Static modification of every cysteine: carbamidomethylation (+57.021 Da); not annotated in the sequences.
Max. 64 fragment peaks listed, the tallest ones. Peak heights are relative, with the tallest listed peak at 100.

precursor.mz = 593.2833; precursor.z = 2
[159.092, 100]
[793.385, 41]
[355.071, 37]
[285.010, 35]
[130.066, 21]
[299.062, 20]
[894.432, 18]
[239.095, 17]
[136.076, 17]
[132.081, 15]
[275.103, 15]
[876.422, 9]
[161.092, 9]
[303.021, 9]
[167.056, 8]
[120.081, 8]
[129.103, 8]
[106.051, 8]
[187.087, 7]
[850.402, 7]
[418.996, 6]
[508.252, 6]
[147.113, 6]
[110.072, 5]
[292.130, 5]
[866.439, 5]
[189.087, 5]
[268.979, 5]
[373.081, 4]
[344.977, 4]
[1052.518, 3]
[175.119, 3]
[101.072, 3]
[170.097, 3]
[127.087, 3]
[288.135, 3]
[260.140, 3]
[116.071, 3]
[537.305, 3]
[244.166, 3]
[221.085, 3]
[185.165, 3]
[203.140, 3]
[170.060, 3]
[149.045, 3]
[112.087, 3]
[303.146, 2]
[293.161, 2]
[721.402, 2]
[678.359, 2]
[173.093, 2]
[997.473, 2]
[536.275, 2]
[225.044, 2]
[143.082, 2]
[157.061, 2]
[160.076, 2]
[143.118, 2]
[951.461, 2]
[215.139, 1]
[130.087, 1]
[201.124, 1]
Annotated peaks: {"106.051": "y(1) +S", "292.130": "y(2) +W", "997.473": "y(8)", "189.087": "b(2) +TS", "508.252": "b(4) +YR", "678.359": "b(6) +IG", "793.385": "b(7) +D", "894.432": "b(8) +T", "876.422": "b(8)-H2O", "161.092": "a(2)", "866.439": "a(8)", "260.140": "int TW-CO", "288.135": "int TW", "112.087": "R-NH3 immonium", "136.076": "Y immonium", "159.092": "W immonium"}
Top candidate: TSYRIGDTWS
Confidence: 0.99
Molecular formula: C52H76N14O18
Error: +4.9 ppm
From protein: Fibronectin (FN1, Q28377)
Location: 238-247
Precursor neutral mass: 1184.552 Da
Order not fixed by the main ion series: T1-S2, Y3-R4, I5-G6

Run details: Sample: Equus caballus. Proteins were subjected to digestion with trypsin. Acquired on Q Exactive.